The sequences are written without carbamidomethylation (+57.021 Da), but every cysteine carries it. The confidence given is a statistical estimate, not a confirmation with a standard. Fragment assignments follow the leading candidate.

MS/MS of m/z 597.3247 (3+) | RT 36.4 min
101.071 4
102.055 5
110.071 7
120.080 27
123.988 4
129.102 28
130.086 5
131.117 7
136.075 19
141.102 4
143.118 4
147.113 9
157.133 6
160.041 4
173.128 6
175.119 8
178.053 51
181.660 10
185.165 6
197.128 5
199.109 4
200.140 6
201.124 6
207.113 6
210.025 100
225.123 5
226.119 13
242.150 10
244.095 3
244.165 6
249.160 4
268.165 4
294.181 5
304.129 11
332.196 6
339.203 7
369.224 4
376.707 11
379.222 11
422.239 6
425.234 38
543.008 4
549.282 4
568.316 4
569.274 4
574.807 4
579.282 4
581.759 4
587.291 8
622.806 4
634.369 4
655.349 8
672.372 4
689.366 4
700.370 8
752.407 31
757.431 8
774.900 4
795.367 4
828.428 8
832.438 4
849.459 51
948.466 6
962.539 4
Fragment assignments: 101.071 (immonium Q), 175.119 (y1), 225.123 (b2-17), 242.150 (b2), 339.203 (b3), 369.224 (y3), 376.707 (y7(2+)), 425.234 (y8(2+)), 568.316 (y5), 655.349 (y6), 700.370 (internal PQITM(ox)I), 752.407 (y7), 774.900 (y14(2+)), 828.428 (b7), 832.438 (y8-17), 849.459 (y8), 962.539 (y9)
Peptide: LQPQITM(ox)IPPSAQPPR
Probability: 0.99
Alternative assignments: n/a
Mods: oxidation on M7
Calculated monoisotopic mass: 1788.9556 Da
Error: -1.9 ppm
Backbone bonds with an ion: 9 of 15
Protein match: Eukaryotic translation initiation factor 4 gamma 2 (Eif4g2, Q62448)
Location: 489-504
Organism: Mus musculus
Observed mass: 1788.952 Da
Stretches of unproven order: L1-Q2, Q4-M7, A12-Q13

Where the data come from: organism=Mus musculus. Recorded for this sample: material: keratinocytes; genotype: Cre-inducible TurboID-MAP3K1 transgenic. Proteolysis: trypsin. Acquisition details: instrument Orbitrap Eclipse, fragmentation HCD.